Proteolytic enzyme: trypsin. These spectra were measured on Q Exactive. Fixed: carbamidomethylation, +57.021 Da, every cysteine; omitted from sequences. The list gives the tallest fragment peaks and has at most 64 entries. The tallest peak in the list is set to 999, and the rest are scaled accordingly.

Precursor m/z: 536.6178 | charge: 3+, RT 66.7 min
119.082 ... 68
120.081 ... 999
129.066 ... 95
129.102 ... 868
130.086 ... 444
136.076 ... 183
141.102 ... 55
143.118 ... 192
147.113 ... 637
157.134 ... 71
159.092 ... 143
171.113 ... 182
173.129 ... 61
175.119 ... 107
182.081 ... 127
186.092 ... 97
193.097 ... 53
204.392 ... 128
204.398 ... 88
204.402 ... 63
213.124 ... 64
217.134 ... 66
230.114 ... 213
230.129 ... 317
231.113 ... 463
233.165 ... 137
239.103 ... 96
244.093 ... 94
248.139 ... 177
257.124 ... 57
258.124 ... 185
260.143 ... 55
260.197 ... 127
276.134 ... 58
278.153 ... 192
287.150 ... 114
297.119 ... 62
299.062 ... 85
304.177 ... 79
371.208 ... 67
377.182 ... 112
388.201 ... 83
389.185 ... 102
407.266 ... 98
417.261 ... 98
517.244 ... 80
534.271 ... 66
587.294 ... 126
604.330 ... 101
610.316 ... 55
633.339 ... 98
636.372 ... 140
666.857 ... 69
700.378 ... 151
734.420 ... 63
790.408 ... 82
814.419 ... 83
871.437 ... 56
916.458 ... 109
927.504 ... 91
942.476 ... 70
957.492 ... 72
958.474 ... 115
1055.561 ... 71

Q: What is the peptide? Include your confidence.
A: QFLFRPADVQQMK - confident, 99%

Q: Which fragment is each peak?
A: imm F at 120.08, y1-H2O at 129.10, y1-NH3 at 130.09, y1 at 147.11, a2 at 248.14, b2-H2O at 258.12, y2-H2O at 260.14, b2 at 276.13, y2 at 278.15, b3-H2O at 371.21, y3-H2O at 388.20, y3-NH3 at 389.19, internal LFR at 417.26, y4-NH3 at 517.24, y4 at 534.27, y10 2+ at 610.32, y5 at 633.34, y11 2+ at 666.86, y8 at 916.46, b8-H2O at 957.49, b8-NH3 at 958.47

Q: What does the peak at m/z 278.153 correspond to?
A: m/z 278.153 is assigned as y2, that is, the last 2 residues (MK), charge 1+.

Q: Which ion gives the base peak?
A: m/z 120.081 is due to imm F, that is, the immonium ion of phenylalanine.

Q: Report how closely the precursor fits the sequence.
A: The expected m/z is 536.6169, making the error +1.6 ppm.

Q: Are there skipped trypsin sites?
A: No missed cleavages.